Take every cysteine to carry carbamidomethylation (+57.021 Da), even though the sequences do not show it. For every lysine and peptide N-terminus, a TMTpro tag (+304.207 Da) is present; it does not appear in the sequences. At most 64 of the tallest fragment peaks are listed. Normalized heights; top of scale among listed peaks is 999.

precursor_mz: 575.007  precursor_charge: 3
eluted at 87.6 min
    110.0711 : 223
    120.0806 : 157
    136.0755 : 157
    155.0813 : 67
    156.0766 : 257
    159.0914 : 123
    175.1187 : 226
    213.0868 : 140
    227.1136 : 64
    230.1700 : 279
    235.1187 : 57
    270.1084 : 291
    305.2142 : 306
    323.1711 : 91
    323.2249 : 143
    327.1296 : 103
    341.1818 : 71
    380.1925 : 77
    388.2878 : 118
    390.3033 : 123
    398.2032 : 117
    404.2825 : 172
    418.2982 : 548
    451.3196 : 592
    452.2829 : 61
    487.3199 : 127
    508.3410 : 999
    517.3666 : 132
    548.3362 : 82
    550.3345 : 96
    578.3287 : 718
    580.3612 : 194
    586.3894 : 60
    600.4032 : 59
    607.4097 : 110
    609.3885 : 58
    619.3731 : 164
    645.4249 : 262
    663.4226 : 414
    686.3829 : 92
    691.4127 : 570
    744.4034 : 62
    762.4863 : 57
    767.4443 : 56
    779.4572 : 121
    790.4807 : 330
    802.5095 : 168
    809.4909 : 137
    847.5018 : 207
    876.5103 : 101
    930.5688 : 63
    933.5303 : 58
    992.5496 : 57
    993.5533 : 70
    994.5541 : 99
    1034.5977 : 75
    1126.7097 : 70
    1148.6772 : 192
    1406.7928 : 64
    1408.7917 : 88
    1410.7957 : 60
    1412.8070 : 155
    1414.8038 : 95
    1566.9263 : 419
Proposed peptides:
1) ICIVGPN[Deamidated]GVGK (prob. 0.95)
Elemental formula: C64[13C]14H133N15[15N]4O21S | Calculated mass: 1721.9995 Da | Bond coverage: 9 of 10 | Precursor neutral mass: 1721.999 Da | Residues the ladder does not order: N7-G8
Ions assigned: 155.0813 int(GP), 213.0868 int(PN[Deamidated]), 270.1084 int(GPN[Deamidated]), 305.2142 tag ion, 327.1296 int(GPN[Deamidated]G), 390.3033 a1, 418.2982 b1, 451.3196 y1, 508.3410 y2, 550.3345 a2, 578.3287 b2, 607.4097 y3, 663.4226 a3, 691.4127 b3, 762.4863 a4, 779.4572 y5, 790.4807 b4, 847.5018 b5, 876.5103 y6, 933.5303 y7

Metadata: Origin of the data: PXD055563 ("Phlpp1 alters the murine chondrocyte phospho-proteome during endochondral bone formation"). Organism(s): Mus musculus. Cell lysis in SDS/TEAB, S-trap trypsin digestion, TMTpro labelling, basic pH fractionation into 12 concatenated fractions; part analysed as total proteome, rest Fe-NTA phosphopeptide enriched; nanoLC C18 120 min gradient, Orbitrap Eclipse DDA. Conditions of this sample: material: chondrocytes; extract: total protein (unenriched); fraction: 01. Proteolysis was carried out with trypsin.